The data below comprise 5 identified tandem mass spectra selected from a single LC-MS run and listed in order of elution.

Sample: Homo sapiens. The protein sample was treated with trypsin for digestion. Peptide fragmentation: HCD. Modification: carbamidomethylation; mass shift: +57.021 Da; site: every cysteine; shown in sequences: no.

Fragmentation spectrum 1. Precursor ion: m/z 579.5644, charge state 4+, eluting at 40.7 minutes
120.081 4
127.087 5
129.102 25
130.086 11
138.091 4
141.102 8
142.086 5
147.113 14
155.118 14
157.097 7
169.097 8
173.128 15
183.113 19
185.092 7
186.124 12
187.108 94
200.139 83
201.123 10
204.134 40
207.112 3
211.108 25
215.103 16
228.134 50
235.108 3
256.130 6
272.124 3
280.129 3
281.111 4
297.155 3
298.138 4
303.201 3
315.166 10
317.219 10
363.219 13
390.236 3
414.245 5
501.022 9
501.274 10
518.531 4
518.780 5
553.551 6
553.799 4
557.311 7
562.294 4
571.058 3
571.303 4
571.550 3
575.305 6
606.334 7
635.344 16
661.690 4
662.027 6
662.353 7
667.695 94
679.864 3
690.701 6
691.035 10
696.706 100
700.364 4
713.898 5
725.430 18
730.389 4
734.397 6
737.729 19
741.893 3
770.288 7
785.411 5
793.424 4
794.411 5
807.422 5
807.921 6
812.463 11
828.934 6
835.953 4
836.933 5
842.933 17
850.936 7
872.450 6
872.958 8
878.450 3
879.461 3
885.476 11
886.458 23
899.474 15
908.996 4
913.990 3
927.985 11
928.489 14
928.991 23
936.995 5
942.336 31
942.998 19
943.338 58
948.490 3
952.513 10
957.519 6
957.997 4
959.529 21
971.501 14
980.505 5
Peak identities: {"y1": 147.113, "y2": 204.134, "y3": 317.219, "y7": 730.389, "y14^2": 713.898, "y16^3": 557.311, "y17^2": 908.996, "y17^3": 606.334, "y18^2": 952.513, "y18^3": 635.344, "y19^3": 667.695, "y19^4": 501.022, "y20^3": 696.706, "y21^3": 734.397, "b2": 228.134, "b3": 315.166, "b13^2": 679.864, "b15^2": 793.424, "y1-H2O": 129.102, "y1-NH3": 130.086, "y2-H2O": 186.124, "y2-NH3": 187.108, "b2-NH3": 211.108, "b3-H2O": 297.155, "b3-NH3": 298.138, "a2": 200.139, "prec-NH3^4": 575.305, "internal PA-CO": 141.102, "internal SP-CO": 157.097, "internal PA": 169.097, "internal LS-CO": 173.128, "internal LS-H2O": 183.113, "internal SP": 185.092, "internal LS": 201.123, "internal SF-CO": 207.112, "internal SF": 235.108, "internal PAS": 256.130, "internal SPS": 272.124, "imm. F": 120.081, "y19^4 isotope": 501.274}
Proposed sequence: NLSPSFSRPASTIARPNMALGK
Probability correct: 99%
Modified residues: none
Chemical formula: C100H167N31O30S
Intensity explained: 58%

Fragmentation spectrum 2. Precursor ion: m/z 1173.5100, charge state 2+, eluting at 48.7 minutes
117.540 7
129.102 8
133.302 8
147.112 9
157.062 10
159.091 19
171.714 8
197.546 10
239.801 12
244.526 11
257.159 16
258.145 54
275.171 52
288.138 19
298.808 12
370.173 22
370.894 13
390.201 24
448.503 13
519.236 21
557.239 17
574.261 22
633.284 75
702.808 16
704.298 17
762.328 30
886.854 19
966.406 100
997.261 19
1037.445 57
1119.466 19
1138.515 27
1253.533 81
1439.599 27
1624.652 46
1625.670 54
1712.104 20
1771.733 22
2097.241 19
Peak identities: {"y1": 147.112, "y2": 275.171, "y3": 390.201, "y4": 519.236, "y5": 633.284, "y6": 762.328, "y8": 966.406, "y9": 1037.445, "y10": 1138.515, "y11": 1253.533, "y12": 1439.599, "y15": 1771.733, "b2": 288.138, "b5": 574.261, "y1-H2O": 129.102, "y2-H2O": 257.159, "y2-NH3": 258.145, "b5-NH3": 557.239, "b6-NH3": 704.298, "imm. W": 159.091}
Proposed sequence: WTGTQFGQWDTAGFENEDQK via the M+1 peak
Probability correct: 85%
Modified residues: none
Chemical formula: C104H141N27O36
Intensity explained: 67%

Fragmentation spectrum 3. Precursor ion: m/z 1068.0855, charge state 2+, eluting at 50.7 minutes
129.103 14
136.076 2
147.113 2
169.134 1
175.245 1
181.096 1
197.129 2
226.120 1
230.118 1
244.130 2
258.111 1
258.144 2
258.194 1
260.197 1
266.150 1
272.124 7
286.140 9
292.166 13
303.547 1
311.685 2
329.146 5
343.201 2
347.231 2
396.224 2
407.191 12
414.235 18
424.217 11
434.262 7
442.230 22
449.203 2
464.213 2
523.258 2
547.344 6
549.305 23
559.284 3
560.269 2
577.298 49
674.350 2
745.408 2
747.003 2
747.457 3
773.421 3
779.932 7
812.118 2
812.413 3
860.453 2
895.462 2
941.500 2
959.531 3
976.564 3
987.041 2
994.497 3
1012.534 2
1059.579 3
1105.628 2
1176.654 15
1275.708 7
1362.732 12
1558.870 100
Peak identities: {"y1": 147.113, "y2": 260.197, "y3": 347.231, "y4": 434.262, "y5": 547.344, "y7": 747.457, "y9": 976.564, "y10": 1105.628, "y11": 1176.654, "y12": 1275.708, "y13": 1362.732, "y15": 1558.870, "y15^2": 779.932, "b2": 292.166, "b3": 407.191, "b4": 464.213, "b5": 577.298, "b6": 674.350, "b7": 773.421, "b8": 860.453, "b9": 959.531, "y1-H2O": 129.103, "b5-H2O": 559.284, "b5-NH3": 560.269, "b9-H2O": 941.500, "b10-H2O": 1012.534, "a5": 549.305, "prec-NH3^2": 1059.579, "internal PV-CO": 169.134, "internal PV": 197.129, "internal KD": 244.130, "internal SVA": 258.144, "internal DGI": 286.140, "internal KDGI": 414.235, "imm. Y": 136.076}
Proposed sequence: YKDGIPVSVAETQTVISSIK
Probability correct: 99%
Modified residues: none
Chemical formula: C95H159N23O32
Intensity explained: 81%

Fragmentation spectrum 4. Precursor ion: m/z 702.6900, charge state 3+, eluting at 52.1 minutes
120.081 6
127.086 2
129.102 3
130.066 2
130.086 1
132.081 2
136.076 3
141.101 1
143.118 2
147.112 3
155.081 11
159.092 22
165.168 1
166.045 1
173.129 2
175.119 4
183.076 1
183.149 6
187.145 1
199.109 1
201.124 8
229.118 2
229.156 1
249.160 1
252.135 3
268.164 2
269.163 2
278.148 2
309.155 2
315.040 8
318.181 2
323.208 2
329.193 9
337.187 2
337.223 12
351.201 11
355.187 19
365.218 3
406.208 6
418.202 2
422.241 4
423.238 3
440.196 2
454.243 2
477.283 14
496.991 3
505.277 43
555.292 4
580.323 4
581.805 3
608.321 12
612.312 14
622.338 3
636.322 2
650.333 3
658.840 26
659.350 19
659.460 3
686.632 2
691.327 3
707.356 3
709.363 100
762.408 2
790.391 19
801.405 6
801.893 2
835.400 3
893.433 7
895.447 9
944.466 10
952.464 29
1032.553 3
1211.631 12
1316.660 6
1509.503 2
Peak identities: {"y1": 175.119, "y3": 329.193, "y5": 555.292, "y5^2": 278.148, "y6": 612.312, "y7": 709.363, "y7^2": 355.187, "y8": 895.447, "y9": 952.464, "y11^2": 581.805, "y13^2": 658.840, "y16^2": 801.405, "b2": 155.081, "b3": 252.135, "b5": 406.208, "b6": 505.277, "b8": 659.350, "b9": 790.391, "b11": 944.466, "b14": 1211.631, "y13-NH3^2": 650.333, "a2": 127.086, "a6": 477.283, "internal GPI": 268.164, "internal GPPG": 309.155, "internal PPGV": 351.201, "internal PGPI": 365.218, "internal PGPIG": 422.241, "internal PGMPG": 440.196, "internal PIGW": 454.243, "internal PGPIGW": 608.321, "imm. W": 159.092}
Proposed sequence: PGPPGVPGMPGPIGWPGPEGPR
Probability correct: 99%
Modified residues: none
Chemical formula: C97H144N26O25S
Intensity explained: 77%

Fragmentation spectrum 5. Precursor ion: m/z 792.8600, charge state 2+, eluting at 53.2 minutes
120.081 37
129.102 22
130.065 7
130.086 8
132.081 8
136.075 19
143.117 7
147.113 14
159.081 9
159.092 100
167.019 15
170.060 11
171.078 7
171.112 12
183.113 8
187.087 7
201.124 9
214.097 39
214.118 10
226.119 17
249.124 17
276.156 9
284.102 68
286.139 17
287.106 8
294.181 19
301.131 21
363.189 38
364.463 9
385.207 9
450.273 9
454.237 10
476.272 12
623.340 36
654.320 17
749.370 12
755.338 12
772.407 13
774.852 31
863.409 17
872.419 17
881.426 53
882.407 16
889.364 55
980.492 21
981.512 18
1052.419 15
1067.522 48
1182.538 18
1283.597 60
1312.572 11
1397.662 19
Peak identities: {"y1": 147.113, "y2": 276.156, "y3": 363.189, "y4": 476.272, "y5": 623.340, "y7": 881.426, "y8": 980.492, "y9": 1067.522, "y10": 1182.538, "y11": 1283.597, "y12": 1397.662, "b2": 301.131, "y1-H2O": 129.102, "y1-NH3": 130.086, "y7-H2O": 863.409, "b2-NH3": 284.102, "internal LS-H2O": 183.113, "internal LS": 201.124, "imm. F": 120.081, "imm. W": 159.092}
Proposed sequence: WNTDSVEEFLSEK via the M+1 peak
Probability correct: 90%
Modified residues: none
Chemical formula: C70H102N16O26
Intensity explained: 56%